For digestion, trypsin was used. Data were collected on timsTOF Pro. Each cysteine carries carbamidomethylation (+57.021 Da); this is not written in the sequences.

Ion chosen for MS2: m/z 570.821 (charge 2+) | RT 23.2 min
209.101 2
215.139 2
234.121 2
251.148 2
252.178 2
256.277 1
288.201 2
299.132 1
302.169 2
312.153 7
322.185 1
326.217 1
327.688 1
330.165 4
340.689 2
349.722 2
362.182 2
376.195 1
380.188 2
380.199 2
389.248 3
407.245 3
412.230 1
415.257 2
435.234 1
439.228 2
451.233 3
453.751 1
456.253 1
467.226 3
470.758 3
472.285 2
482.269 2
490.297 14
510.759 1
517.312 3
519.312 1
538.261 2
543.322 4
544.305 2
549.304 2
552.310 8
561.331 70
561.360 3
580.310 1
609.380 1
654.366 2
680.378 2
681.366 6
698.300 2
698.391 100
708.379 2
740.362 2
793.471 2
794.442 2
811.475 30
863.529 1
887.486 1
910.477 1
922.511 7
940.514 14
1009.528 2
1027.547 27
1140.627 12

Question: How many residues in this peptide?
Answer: Residues: 10.

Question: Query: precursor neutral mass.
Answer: 1139.627 Da; that is (m/z − 1.00728) times 2.

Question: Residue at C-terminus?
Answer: R = arginine.

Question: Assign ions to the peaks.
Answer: 288.201 [y2 +LR], 389.248 [y3 +T], 490.297 [y4 +T], 561.331 [y5 +A], 698.391 [y6 +H], 811.475 [y7 +L], 940.514 [y8 +E], 470.758 [y8++], 1027.547 [y9 +S], 330.165 [b3 +LSE], 580.310 [b5 +LH], 472.285 [y4-H2O], 543.322 [y5-H2O], 544.305 [y5-NH3], 680.378 [y6-H2O], 681.366 [y6-NH3], 340.689 [y6-H2O++], 793.471 [y7-H2O], 794.442 [y7-NH3], 922.511 [y8-H2O], 1009.528 [y9-H2O], 312.153 [b3-H2O], 302.169 [a3], 552.310 [a5], 1140.627 [p], 209.101 [HA internal], 215.139 [TL internal], 251.148 [LH internal], 322.185 [LHA internal], 362.182 [ELH-H2O internal], 380.188 [ELH internal]

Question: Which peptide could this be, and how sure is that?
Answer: LSELHATTLR
Est. probability: 99%

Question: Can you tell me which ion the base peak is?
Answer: The peak at m/z 698.391 is y6: the last 6 residues (HATTLR), charge 1+.

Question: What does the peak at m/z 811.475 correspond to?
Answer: The peak at m/z 811.475 is assigned to y7, which represents the last 7 residues (LHATTLR), charge 1+.

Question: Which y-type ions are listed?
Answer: y2, y3, y4, y5, y6, y7, y8 and y9.

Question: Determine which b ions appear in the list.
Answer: b3 and b5.